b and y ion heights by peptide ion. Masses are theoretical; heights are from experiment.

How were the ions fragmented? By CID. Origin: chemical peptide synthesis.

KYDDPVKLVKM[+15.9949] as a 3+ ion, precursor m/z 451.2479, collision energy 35
166.05=12 y1
197.11=4 y3++
253.65=5 y4++
294.15=3 y2
310.14=1 b5++
317.70=5 y5++
367.24=2 y6++
393.22=4 y3
407.19=7 b3
415.76=100 y7++
423.72=6 b7++
473.28=7 y8++
480.26=1 b8++
506.30=14 y4
522.22=39 b4
529.80=1 b9++
530.79=6 y9++
593.85=8 b10++
612.32=24 y10++
619.27=2 b5
634.40=8 y5
718.34=5 b6
1058.59=1 b9

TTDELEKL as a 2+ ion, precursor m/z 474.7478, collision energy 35
203.10=31 b2
260.20=20 y2
318.13=4 b3
373.70=1 y6++
389.24=12 y3
409.20=36 b7++
424.22=5 y7++
447.17=15 b4
502.32=12 y4
560.26=7 b5
631.37=10 y5
689.30=25 b6
746.39=100 y6
817.39=29 b7
847.44=6 y7

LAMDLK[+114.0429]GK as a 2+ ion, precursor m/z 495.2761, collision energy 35
147.11=2 y1
185.13=28 b2
204.13=11 y2
316.17=4 b3
403.22=48 y6++
422.22=5 b7++
431.20=15 b4
438.73=53 y7++
446.27=33 y3
544.28=14 b5
559.36=23 y4
674.38=44 y5
786.42=18 b6
805.42=100 y6
843.44=16 b7
876.46=16 y7

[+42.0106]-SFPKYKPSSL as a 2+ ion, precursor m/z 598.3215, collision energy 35
219.13=2 y2
277.12=1 b2
306.17=1 y3
374.17=2 b3
403.22=27 y4
411.74=5 y7++
445.74=3 b7++
460.27=100 y8++
489.26=1 b8++
502.27=2 b4
531.31=10 y5
532.77=4 b9++
533.80=37 y9++
665.33=11 b5
694.38=31 y6
793.42=14 b6
822.47=11 y7
919.52=31 y8
977.51=3 b8

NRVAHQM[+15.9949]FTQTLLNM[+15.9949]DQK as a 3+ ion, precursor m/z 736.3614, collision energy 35
271.15=6 b2
275.17=11 y2
289.66=3 b5++
326.14=6 y5++
353.69=19 b6++
370.22=3 b3
390.20=8 y3
427.21=31 b7++
439.23=6 y7++
441.26=17 b4
500.74=28 b8++
537.23=11 y4
551.27=36 b9++
578.32=44 b5
604.30=8 y10++
615.30=50 b10++
651.28=100 y5
665.82=56 b11++
677.84=11 y11++
706.37=42 b6
722.36=69 b12++
764.36=75 y6
778.90=75 b13++
815.38=19 y13++
835.93=25 b14++
853.41=11 b7
877.44=42 y7
883.91=17 y14++
909.44=19 b15++
919.43=11 y15++
966.96=89 b16++
968.97=11 y16++
978.49=44 y8
1000.48=8 b8
1030.99=44 b17++
1101.53=11 b9
1106.55=17 y9
1207.60=14 y10
1229.58=6 b10
1354.67=8 y11
1501.70=3 y12

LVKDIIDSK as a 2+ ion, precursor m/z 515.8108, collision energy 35
213.16=11 b2
228.64=3 b4++
234.14=73 y2
285.19=1 b5++
288.17=3 y5++
341.25=3 b3
349.17=8 y3
409.73=75 y7++
442.76=4 b8++
456.28=13 b4
459.27=19 y8++
462.26=12 y4
569.37=18 b5
575.34=17 y5
682.45=9 b6
690.37=64 y6
797.48=100 b7
818.46=83 y7
884.51=5 b8
917.53=5 y8

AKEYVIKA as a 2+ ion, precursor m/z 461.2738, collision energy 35
200.14=20 b2
218.15=16 y2
246.63=3 b4++
296.16=2 b5++
329.18=14 b3
331.23=9 y3
352.70=3 b6++
361.71=3 y6++
416.75=100 b7++
425.76=53 y7++
430.30=22 y4
492.25=7 b4
591.31=16 b5
593.37=24 y5
704.40=67 b6
722.41=75 y6
832.49=4 b7